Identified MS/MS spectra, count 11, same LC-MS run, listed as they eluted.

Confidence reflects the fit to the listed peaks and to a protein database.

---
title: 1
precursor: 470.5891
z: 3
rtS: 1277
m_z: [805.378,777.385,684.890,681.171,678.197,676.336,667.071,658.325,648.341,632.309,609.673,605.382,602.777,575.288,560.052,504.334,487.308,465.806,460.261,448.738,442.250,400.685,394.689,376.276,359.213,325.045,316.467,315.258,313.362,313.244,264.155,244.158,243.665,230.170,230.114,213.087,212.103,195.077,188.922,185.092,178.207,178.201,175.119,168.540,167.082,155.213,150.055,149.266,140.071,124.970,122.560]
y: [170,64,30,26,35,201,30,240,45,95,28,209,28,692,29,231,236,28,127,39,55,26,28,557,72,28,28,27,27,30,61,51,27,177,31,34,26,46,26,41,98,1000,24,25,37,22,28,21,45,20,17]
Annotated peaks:
internal-TQ-H2O: 212.103
internal-TQ: 230.114
cleaved tag: 230.170
y2-NH3++: 244.158
b1+: 359.213
y1+: 376.276
b2-H2O+: 442.250
b2+: 460.261
y2-NH3+: 487.308
y2+: 504.334
b3+: 575.288
y3+: 605.382
a4+: 648.341
b4-H2O+: 658.325
b4+: 676.336
a5+: 777.385
b5+: 805.378
Sequence: [TMT6plex]-ETDTETQK[TMT6plex]
Confidence in the match: 0.99
Lower-ranked matches: none close
Calculated mass: 1408.7451 Da
Matched intensity: 60%
Taxon: Mus musculus

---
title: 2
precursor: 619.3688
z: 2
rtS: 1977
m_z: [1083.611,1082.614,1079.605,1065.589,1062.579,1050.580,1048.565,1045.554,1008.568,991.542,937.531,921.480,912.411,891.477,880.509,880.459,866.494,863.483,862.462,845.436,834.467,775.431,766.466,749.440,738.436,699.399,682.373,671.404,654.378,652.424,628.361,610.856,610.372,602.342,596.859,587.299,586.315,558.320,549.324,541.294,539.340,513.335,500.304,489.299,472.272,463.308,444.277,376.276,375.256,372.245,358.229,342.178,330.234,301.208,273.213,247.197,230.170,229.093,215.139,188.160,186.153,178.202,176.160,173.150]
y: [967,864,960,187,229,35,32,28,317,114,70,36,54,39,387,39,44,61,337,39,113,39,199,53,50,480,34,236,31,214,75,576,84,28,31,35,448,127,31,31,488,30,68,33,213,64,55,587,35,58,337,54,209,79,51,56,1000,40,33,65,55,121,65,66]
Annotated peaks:
cleaved tag: 230.170
a1+: 273.213
b1+: 301.208
b2+: 372.245
y1+: 376.276
y2+: 463.308
b3+: 500.304
y3+: 610.372
precursor-NH3++: 610.856
b4+: 628.361
y4+: 738.436
b5+: 775.431
a6+: 834.467
b6-NH3+: 845.436
b6+: 862.462
y5+: 866.494
y6+: 937.531
Sequence: [TMT6plex]-AAQQFSK[TMT6plex]
Confidence in the match: 0.99
Lower-ranked matches: none close
Calculated mass: 1236.7232 Da
Matched intensity: 29%
Taxon: Mus musculus

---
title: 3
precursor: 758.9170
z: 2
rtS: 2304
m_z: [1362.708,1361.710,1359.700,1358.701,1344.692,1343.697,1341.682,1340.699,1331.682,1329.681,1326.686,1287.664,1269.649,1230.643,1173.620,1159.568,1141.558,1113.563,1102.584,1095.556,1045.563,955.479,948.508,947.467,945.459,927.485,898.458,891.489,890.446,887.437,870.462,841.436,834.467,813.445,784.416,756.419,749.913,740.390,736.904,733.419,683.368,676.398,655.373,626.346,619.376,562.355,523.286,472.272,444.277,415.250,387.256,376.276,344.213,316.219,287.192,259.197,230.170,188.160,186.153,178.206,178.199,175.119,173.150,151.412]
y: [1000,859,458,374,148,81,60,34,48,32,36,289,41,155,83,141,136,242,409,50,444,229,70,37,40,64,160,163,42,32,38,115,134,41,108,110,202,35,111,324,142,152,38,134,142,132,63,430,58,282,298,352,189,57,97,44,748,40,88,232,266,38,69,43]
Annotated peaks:
cleaved tag: 230.170
a1+: 259.197
b1+: 287.192
a2+: 316.219
b2+: 344.213
y1+: 376.276
a3+: 387.256
b3+: 415.250
a4+: 444.277
b4+: 472.272
y9++: 523.286
y2+: 562.355
y3+: 619.376
b6+: 626.346
a7+: 655.373
y4+: 676.398
b7+: 683.368
y5+: 733.419
precursor-H2O++: 749.913
a8+: 756.419
b8+: 784.416
a9+: 813.445
y6+: 834.467
b9+: 841.436
a10+: 870.462
y7+: 891.489
b10+: 898.458
a11+: 927.485
y8+: 948.508
b11+: 955.479
y9+: 1045.563
y10+: 1102.584
a12+: 1113.563
b12+: 1141.558
y11+: 1173.620
y12+: 1230.643
Sequence: [TMT6plex]-GGAGPGGTGGGWK[TMT6plex]
Confidence in the match: 0.99
Lower-ranked matches: none close
Calculated mass: 1515.8200 Da
Matched intensity: 58%
Taxon: Mus musculus

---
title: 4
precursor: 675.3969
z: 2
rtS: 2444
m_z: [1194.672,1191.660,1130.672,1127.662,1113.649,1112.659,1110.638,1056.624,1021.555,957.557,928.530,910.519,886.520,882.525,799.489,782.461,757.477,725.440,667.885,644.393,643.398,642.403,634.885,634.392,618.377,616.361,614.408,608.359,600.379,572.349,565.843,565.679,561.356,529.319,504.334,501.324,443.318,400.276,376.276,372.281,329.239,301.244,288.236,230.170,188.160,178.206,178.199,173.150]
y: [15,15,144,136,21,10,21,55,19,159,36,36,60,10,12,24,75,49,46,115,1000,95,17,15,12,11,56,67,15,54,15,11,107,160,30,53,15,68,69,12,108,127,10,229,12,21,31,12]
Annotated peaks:
cleaved tag: 230.170
a1+: 301.244
b1+: 329.239
a2+: 372.281
y1+: 376.276
b2+: 400.276
a3+: 501.324
y2+: 504.334
b3+: 529.319
y3+: 561.356
a4+: 614.408
b4+: 642.403
precursor-CH4SO++: 643.398
y4-CH4SO+: 644.393
b5-CH4SO+: 725.440
y5-CH4SO+: 757.477
b6-CH4SO+: 782.461
y6-CH4SO+: 886.520
b7-CH4SO+: 910.519
y7-CH4SO+: 957.557
y7+: 1021.555
Sequence: [TMT6plex]-VAELM[Oxidation]GQK[TMT6plex]
Confidence in the match: 0.99
Lower-ranked matches: none close
Calculated mass: 1348.7790 Da
Matched intensity: 76%
Taxon: Mus musculus

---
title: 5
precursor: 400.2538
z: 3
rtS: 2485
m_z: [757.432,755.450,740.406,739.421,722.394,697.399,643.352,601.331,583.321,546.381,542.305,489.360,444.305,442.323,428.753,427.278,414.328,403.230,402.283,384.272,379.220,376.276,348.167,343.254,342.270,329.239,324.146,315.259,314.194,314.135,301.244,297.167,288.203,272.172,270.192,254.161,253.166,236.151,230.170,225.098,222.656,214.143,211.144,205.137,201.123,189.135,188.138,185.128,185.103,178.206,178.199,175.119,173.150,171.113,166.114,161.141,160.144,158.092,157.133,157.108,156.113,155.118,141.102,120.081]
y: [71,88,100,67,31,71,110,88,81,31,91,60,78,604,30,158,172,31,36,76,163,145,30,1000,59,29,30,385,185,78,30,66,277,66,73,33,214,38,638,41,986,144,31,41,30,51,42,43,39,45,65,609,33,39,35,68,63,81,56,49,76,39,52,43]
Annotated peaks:
y1-H2O+: 157.108
y1-NH3+: 158.092
y2++: 166.114
y1+: 175.119
y3-NH3++: 214.143
y3++: 222.656
cleaved tag: 230.170
internal-LR: 270.192
internal-PTD: 314.135
y2-NH3+: 314.194
a1+: 315.259
b1+: 343.254
y6++: 379.220
a2+: 414.328
y3-NH3+: 427.278
y7++: 428.753
b2+: 442.323
y3+: 444.305
y4-NH3+: 542.305
internal-PTDLR: 583.321
y5-NH3+: 643.352
y6-H2O+: 739.421
y6-NH3+: 740.406
b5+: 755.450
y6+: 757.432
Sequence: [TMT6plex]-LVPTDLRR
Confidence in the match: 0.99
Lower-ranked matches: none close
Calculated mass: 1197.7396 Da
Matched intensity: 72%
Taxon: Mus musculus

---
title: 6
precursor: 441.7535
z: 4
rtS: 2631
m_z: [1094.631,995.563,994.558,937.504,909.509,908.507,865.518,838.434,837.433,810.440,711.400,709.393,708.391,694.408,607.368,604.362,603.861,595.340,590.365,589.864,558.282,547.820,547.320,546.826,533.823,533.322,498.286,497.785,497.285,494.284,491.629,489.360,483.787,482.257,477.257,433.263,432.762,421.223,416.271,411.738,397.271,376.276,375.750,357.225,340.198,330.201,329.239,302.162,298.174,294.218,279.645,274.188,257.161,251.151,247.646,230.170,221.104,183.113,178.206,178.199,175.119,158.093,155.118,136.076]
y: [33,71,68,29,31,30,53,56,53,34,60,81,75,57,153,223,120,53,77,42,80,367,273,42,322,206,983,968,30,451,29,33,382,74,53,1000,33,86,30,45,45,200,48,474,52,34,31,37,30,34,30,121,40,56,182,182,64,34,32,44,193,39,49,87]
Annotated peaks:
Y immonium: 136.076
y1-NH3+: 158.093
y1+: 175.119
cleaved tag: 230.170
y4-CH4SO++: 247.646
y2-NH3+: 257.161
y2+: 274.188
y4++: 279.645
b1++: 294.218
y3-CH4SO+: 357.225
b2++: 375.750
y3+: 421.223
b3++: 433.263
y4-CH4SO+: 494.284
b4++: 497.785
b4++ isotope: 498.286
b5++: 547.320
b5++ isotope: 547.820
y4+: 558.282
b6++: 603.861
y5-CH4SO+: 607.368
b3+: 865.518
b4+: 994.558
b4+ isotope: 995.563
Sequence: [TMT6plex]-K[TMT6plex]YDEVLHM[Oxidation]VR
Confidence in the match: 0.99
Lower-ranked matches: none close
Calculated mass: 1762.9806 Da
Matched intensity: 68%
Taxon: Mus musculus

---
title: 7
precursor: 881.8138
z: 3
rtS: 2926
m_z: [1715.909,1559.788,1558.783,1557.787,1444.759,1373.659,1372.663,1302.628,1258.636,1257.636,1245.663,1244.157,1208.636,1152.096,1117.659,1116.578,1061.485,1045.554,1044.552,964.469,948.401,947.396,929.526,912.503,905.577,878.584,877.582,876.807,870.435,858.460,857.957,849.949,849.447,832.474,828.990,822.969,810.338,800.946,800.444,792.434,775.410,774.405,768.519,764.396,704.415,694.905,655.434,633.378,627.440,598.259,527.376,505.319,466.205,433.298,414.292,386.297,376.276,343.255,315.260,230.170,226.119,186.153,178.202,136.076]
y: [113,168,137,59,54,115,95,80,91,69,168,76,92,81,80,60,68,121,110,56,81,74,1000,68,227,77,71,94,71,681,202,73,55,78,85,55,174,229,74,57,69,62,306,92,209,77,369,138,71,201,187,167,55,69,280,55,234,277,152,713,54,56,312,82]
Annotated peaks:
internal-PQ: 226.119
cleaved tag: 230.170
a1+: 315.260
b1+: 343.255
y1+: 376.276
a2+: 386.297
b2+: 414.292
y2+: 505.319
b3+: 527.376
a4+: 627.440
y3+: 633.378
b4+: 655.434
y4+: 704.415
b5+: 768.519
b12++: 800.444
y5+: 832.474
b13-NH3++: 849.447
b13-NH3++ isotope: 849.949
b13++: 857.957
a6+: 877.582
a6+ isotope: 878.584
b6+: 905.577
y6-NH3+: 912.503
y6+: 929.526
y7+: 1044.552
y7+ isotope: 1045.554
b8+: 1117.659
Sequence: [TMT6plex]-LALQLHPDRNPDDPQAQEK[TMT6plex]
Confidence in the match: 0.99
Lower-ranked matches: none close
Calculated mass: 2642.4182 Da
Matched intensity: 56%
Taxon: Mus musculus

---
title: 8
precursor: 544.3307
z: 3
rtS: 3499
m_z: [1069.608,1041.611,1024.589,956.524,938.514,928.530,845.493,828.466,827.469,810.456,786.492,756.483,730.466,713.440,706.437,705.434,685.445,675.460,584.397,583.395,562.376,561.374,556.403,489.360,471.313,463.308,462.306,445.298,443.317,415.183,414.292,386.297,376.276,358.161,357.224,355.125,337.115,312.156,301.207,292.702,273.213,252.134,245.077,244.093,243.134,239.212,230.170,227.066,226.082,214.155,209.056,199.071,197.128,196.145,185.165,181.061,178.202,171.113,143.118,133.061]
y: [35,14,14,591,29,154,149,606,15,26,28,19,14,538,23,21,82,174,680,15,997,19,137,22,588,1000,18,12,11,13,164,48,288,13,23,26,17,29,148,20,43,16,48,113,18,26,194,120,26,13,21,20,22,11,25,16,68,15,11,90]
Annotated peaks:
internal-IG-CO: 143.118
internal-IG: 171.113
internal-ED-H2O: 227.066
cleaved tag: 230.170
internal-LE: 243.134
internal-DQ: 244.093
internal-ED: 245.077
a1+: 273.213
b1+: 301.207
internal-LED: 358.161
y1+: 376.276
a2+: 386.297
b2+: 414.292
internal-GLED: 415.183
a3+: 443.317
y2-H2O+: 445.298
y2+: 463.308
b3+: 471.313
a4+: 556.403
y3+: 562.376
b4+: 584.397
y4+: 675.460
a5+: 685.445
b5+: 713.440
y5-NH3+: 786.492
b6-H2O+: 810.456
b6+: 828.466
a7+: 928.530
b7-H2O+: 938.514
b7+: 956.524
a8+: 1041.611
b8+: 1069.608
Sequence: [TMT6plex]-AIGLEDQIVSK[TMT6plex]
Confidence in the match: 0.99
Lower-ranked matches: none close
Calculated mass: 1629.9707 Da
Matched intensity: 90%
Taxon: Mus musculus

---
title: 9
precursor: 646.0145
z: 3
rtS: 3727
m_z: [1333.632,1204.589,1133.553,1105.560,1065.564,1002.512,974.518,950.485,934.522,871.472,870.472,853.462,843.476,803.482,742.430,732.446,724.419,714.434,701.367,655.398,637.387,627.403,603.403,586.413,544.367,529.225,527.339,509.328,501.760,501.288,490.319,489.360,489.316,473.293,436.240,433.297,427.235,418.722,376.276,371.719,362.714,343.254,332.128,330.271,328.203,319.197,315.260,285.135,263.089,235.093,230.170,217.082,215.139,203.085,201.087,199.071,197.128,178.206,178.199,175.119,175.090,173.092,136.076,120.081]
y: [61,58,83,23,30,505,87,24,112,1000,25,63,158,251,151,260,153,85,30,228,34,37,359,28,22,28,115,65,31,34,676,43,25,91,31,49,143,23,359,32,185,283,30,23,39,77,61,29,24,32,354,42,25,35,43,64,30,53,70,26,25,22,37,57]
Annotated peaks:
internal-AE-CO: 173.092
internal-MA-CO: 175.090
internal-SE-H2O: 199.071
internal-AE: 201.087
internal-MA: 203.085
internal-SE: 217.082
cleaved tag: 230.170
internal-MM-CO: 235.093
internal-MM: 263.089
a1+: 315.260
internal-MAE: 332.128
b1+: 343.254
y1+: 376.276
y2-NH3+: 473.293
y2+: 490.319
b3-H2O+: 509.328
b3+: 527.339
internal-PSQSE: 529.225
y3+: 603.403
a4+: 627.403
b4-H2O+: 637.387
b4+: 655.398
y4-H2O+: 714.434
b5-H2O+: 724.419
y4+: 732.446
b5+: 742.430
y5+: 803.482
a6+: 843.476
b6-H2O+: 853.462
b6+: 871.472
y6+: 934.522
a7+: 974.518
b7+: 1002.512
y7+: 1065.564
a8+: 1105.560
b8+: 1133.553
b9+: 1204.589
b10+: 1333.632
Sequence: [TMT6plex]-LPSQSEMMAEINK[TMT6plex]
Confidence in the match: 0.99
Lower-ranked matches: none close
Calculated mass: 1935.0211 Da
Matched intensity: 84%
Taxon: Mus musculus

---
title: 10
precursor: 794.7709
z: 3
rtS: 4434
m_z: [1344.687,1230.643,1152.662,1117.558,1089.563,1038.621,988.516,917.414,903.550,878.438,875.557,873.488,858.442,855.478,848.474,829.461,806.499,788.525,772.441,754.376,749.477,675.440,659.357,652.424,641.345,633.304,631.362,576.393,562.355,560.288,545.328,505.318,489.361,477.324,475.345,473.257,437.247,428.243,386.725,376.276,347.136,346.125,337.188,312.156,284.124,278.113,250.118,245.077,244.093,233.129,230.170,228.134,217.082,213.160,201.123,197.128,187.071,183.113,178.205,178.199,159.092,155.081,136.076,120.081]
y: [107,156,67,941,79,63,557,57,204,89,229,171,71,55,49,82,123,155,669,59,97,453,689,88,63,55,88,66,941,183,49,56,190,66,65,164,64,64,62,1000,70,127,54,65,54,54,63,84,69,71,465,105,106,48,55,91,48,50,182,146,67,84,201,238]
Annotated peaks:
Y immonium: 136.076
W immonium: 159.092
internal-SL-H2O: 183.113
internal-SL: 201.123
internal-VI: 213.160
internal-TD: 217.082
internal-IN: 228.134
cleaved tag: 230.170
internal-DE: 245.077
internal-NY-CO: 250.118
internal-NY: 278.113
internal-TDE: 346.125
y1+: 376.276
b2+: 473.257
y2-NH3+: 545.328
b3+: 560.288
y2+: 562.355
a4+: 631.362
b4-H2O+: 641.345
b4+: 659.357
y3+: 675.440
b5+: 772.441
y4+: 788.525
b6-H2O+: 855.478
b6+: 873.488
y5+: 875.557
b7+: 988.516
y6+: 1038.621
a8+: 1089.563
b8+: 1117.558
y7+: 1152.662
b9+: 1230.643
b10+: 1344.687
Sequence: [TMT6plex]-QDSVITDEINYSLIWK[TMT6plex]
Confidence in the match: 0.99
Lower-ranked matches: none close
Calculated mass: 2381.2884 Da
Matched intensity: 75%
Taxon: Mus musculus

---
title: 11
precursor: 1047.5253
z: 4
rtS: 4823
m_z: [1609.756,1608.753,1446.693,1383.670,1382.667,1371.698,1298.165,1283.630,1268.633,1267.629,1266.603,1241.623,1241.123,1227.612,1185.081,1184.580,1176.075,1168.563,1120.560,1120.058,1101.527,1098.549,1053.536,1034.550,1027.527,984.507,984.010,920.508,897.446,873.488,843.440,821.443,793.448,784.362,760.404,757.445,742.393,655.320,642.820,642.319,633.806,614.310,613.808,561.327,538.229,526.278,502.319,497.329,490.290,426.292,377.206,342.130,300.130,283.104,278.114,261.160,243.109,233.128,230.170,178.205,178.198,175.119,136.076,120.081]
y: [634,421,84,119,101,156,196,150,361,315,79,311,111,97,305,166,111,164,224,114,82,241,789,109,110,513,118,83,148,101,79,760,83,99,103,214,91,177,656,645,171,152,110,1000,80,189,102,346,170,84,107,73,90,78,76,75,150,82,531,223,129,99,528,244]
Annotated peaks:
F immonium: 120.081
Y immonium: 136.076
y1+: 175.119
cleaved tag: 230.170
internal-NQ: 243.109
internal-FL: 261.160
internal-YN: 278.114
internal-NQG: 300.130
internal-PED: 342.130
b1+: 377.206
b2-CH4SO+: 426.292
b2+: 490.290
b3-CH4SO+: 497.329
internal-GSK[TMT6plex]: 502.319
y4+: 526.278
internal-PYYN: 538.229
b3+: 561.327
y5+: 655.320
b5-CH4SO+: 757.445
y6+: 784.362
a5+: 793.448
b5+: 821.443
y7+: 897.446
b6-CH4SO+: 920.508
b6+: 984.507
b7-CH4SO+: 1034.550
y9+: 1053.536
b7+: 1098.549
y18++: 1120.058
y18++ isotope: 1120.560
y10+: 1168.563
y19-NH3++: 1176.075
y19++: 1184.580
y19++ isotope: 1185.081
y20++: 1241.123
y20++ isotope: 1241.623
b9-NH3+: 1266.603
y11+: 1267.629
y11+ isotope: 1268.633
b9+: 1283.630
y12+: 1382.667
y12+ isotope: 1383.670
b10+: 1446.693
y14+: 1608.753
y14+ isotope: 1609.756
Sequence: [TMT6plex]-M[Oxidation]LAPYYNQGYFLIEEGSK[TMT6plex]PEDVDGVLEEFGFR
Confidence in the match: 0.99
Lower-ranked matches: none close
Calculated mass: 4186.0651 Da
Matched intensity: 76%
Taxon: Mus musculus

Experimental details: Species: Mus musculus. Study of how liver-specific loss of the biotin ligase Hlcs, which removes all biotin-dependent carboxylation, changes the liver proteome. Livers of 24 h fasted Hlcs floxed mice injected with eGFP (control) or iCre virus were pooled in one TMT 10-plex set and fractionated into 24 fractions. Sample details: run type: fraction series; material: liver; genotype: Hlcs floxed; time: 24 h fasted; tmt mix: eGFP-injected control and iCre-injected Hlcs liver knockout; fraction: 5. enzyme=trypsin. Instrument and fragmentation method: Orbitrap Fusion Lumos, HCD.